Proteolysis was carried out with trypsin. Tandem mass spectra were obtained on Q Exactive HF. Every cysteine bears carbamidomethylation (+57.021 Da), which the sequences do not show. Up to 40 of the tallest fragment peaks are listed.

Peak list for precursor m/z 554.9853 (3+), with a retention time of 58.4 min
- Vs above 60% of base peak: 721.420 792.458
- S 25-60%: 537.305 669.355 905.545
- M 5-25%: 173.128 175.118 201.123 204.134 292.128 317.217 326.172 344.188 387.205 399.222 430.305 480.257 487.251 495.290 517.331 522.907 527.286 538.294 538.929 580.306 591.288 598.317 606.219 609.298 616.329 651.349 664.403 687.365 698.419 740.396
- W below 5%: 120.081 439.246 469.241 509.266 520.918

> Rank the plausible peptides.
TVATTAAAAIAGFSLLGK - 99%

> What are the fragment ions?
204.134 -> y2; 317.217 -> y3; 430.305 -> y4; 517.331 -> y5; 664.403 -> y6; 721.420 -> y7; 792.458 -> y8; 905.545 -> y9; 201.123 -> b2; 616.329 -> b7; 687.365 -> b8; 527.286 -> b6-H2O; 598.317 -> b7-H2O; 669.355 -> b8-H2O; 740.396 -> b9-H2O; 173.128 -> a2; 292.128 -> internal GFS; 120.081 -> imm F

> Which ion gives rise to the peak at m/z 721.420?
The peak at m/z 721.420 is y7: the last 7 residues (GFSLLGK), charge 1+.